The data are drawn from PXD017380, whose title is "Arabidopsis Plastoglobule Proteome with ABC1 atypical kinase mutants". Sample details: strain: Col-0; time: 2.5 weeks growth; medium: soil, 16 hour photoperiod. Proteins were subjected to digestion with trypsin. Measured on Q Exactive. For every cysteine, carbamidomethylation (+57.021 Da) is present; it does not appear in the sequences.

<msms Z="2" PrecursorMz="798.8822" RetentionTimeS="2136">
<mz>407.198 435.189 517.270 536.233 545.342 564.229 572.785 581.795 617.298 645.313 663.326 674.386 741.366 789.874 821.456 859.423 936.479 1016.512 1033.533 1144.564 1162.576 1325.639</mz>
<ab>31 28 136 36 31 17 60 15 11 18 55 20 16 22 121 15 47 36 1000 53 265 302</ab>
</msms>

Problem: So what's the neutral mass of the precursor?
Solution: First m/z − 1.00728, then × 2: 1595.750 Da.

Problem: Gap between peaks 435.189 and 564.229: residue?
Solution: The interval measures 129.040 and matches glutamate (E), residue mass 129.043.

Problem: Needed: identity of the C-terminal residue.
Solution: It is arginine (R).

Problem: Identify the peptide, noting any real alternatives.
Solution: DGVYEPDFEKLER
Probability correct: 99%
Other possibilities: none

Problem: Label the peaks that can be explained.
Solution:
  545.34 y4
  674.39 y5
  821.46 y6
  936.48 y7
  1033.53 y8
  517.27 y8++
  1162.58 y9
  581.80 y9++
  1325.64 y10
  663.33 y10++
  741.37 y12++
  435.19 b4
  564.23 b5
  1016.51 y8-NH3
  1144.56 y9-H2O
  572.79 y9-H2O++
  536.23 a5
  789.87 precursor-H2O++
  617.30 internal PDFEK

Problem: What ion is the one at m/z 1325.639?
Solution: Assignment for m/z 1325.639: y10, i.e. the last 10 residues (YEPDFEKLER), charge 1+.